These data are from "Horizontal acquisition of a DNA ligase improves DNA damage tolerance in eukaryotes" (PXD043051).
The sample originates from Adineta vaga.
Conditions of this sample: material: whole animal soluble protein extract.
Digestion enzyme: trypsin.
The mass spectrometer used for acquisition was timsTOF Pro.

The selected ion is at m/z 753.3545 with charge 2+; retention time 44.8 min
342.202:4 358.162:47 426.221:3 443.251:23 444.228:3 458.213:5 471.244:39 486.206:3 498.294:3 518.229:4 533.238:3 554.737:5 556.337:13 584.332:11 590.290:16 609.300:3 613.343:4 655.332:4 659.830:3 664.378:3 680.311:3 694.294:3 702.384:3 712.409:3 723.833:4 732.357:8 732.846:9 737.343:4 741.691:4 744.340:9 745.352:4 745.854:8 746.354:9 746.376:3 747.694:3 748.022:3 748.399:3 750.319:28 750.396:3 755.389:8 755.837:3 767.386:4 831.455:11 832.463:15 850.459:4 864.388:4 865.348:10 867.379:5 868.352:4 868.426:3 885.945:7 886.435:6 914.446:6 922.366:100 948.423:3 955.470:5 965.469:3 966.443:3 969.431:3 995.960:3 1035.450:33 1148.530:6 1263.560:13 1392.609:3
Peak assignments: 590.290 (y6), 750.319 (y7), 865.348 (y8), 922.366 (y9), 1035.450 (y10), 518.229 (y10²⁺), 1148.530 (y11), 1263.560 (y12), 1392.609 (y13), 358.162 (b3), 471.244 (b4), 584.332 (b5), 443.251 (a4), 556.337 (a5), 744.340 (parent-H2O²⁺), 342.202 (int. DLI)
Best hit: IEDLIGDC(cam)GGDSVR
Est. probability: 99%
Other contenders: none close
Chemical formula: C60H100N18O25S
Mass error: +7.7 ppm
Bond coverage: 8 of 13
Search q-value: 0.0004
Protein: PLEKHM2 PH domain-containing protein (XAT740_LOCUS18507, A0A814PFH2)
Precursor neutral mass: 1504.694 Da